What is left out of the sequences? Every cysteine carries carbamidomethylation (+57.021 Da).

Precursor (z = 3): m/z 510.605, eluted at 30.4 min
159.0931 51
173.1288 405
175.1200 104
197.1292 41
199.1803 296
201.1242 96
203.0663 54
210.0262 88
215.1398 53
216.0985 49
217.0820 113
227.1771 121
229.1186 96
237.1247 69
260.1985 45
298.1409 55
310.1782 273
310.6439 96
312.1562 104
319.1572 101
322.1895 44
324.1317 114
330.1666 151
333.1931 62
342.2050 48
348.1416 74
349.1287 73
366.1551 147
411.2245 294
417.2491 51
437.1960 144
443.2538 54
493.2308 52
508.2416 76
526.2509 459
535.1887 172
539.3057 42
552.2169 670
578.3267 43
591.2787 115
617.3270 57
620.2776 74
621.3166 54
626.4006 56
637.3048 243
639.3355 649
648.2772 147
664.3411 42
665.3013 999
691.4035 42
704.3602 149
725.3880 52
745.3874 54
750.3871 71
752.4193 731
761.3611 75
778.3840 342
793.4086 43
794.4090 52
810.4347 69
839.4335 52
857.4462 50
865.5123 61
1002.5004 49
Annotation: y2 310.1782; y3 411.2245; y4 526.2509; y5 639.3355; y6 752.4193; y7 865.5123; b3 366.1551; b5 552.2169; b6 665.3013; b7 778.3840; y4-H2O 508.2416; b3-H2O 348.1416; b3-NH3 349.1287; b5-NH3 535.1887; b6-NH3 648.2772; b7-NH3 761.3611; a6 637.3048; a7 750.3871; internal LI-CO 199.1803; internal DL-CO 201.1242; internal DT 217.0820; internal LI 227.1771; internal DL 229.1186; internal LDT-H2O 312.1562; internal HAD 324.1317; internal LDT 330.1666; internal DLI 342.2050; internal LLDT 443.2538; internal LDTY 493.2308
Best candidate: NNHADLILLDTYK (confident)
Intensity explained: 72%
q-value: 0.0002
Precursor neutral mass: 1528.793 Da
Order taken from the database: N1-H3, A4-D5, Y12-K13

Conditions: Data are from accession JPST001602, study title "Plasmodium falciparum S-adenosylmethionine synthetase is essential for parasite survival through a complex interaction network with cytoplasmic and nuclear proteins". Proteolysis: trypsin. Acquired with HCD fragmentation.